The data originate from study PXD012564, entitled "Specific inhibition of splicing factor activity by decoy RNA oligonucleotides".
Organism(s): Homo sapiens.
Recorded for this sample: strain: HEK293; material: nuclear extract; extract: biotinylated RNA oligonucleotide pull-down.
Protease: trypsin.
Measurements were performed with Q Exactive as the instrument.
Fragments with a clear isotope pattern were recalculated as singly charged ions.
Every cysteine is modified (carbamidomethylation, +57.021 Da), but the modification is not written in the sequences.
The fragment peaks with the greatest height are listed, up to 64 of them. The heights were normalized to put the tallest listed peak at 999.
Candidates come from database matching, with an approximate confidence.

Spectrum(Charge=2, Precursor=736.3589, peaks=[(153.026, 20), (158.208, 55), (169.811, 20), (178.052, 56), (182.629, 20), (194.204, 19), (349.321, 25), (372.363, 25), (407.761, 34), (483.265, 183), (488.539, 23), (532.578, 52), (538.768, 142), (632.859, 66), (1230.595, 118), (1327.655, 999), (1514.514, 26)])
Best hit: SGPPGPPGGPGMPPGGR
Estimated confidence: 90%
PTMs: none; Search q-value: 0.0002; Source protein: Far upstream element-binding protein 2 (KHSRP, Q92945); Location: 395-411; Species: Homo sapiens; Measured neutral mass: 1470.703 Da
Ion assignments: y5 at 483.27 | y12^2 at 538.77 | y14 at 1230.60 | y15 at 1327.66